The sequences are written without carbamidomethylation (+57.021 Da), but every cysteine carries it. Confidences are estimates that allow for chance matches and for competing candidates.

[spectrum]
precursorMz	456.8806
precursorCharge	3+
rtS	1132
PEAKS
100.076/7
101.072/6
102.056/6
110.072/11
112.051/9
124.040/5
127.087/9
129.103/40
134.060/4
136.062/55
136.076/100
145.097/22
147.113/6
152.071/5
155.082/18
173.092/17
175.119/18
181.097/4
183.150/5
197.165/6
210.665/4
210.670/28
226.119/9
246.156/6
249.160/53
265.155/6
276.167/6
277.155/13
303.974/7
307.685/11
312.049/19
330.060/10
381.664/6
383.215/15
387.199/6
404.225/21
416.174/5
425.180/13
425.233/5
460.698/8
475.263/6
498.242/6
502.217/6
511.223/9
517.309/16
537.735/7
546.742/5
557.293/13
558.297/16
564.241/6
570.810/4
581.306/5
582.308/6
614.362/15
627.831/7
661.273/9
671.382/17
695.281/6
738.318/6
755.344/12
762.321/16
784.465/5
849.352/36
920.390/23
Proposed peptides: {"YLATASTM[+31.9898]DHAR": "fairly confident, 90%"}
Elemental formula: C56H89N17O21S
Calculated monoisotopic mass: 1367.6140 Da
Precursor error: +4.4 ppm
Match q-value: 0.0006
From protein: Myelin basic protein (Mbp, P04370)
Residues: 146-157
Precursor neutral mass: 1367.620 Da
Order not fixed by the main ion series: Y1-L2
Assignments:
136.08 Imm-Y
249.16 a2
849.35 y7
920.39 y8
145.10 internal AT-CO
155.08 internal AT-H2O
175.12 y1
173.09 internal AT
762.32 y6
383.22 y3
277.16 b2
425.18 y7++
110.07 Imm-H
511.22 y9++
661.27 y5
460.70 y8++
537.74 y10-H2O++
246.16 y2
498.24 y4
502.22 y9-H2O++
381.66 y6++
416.17 y7-H2O++
546.74 y10++

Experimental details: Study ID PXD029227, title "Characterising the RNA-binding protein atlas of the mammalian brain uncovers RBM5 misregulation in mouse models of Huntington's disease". The sample comes from Mus musculus. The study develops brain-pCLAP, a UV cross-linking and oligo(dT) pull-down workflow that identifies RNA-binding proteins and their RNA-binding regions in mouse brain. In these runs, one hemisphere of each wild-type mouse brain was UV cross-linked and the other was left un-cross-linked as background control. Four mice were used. Digestion enzyme: trypsin. MS2 fragmentation method: HCD.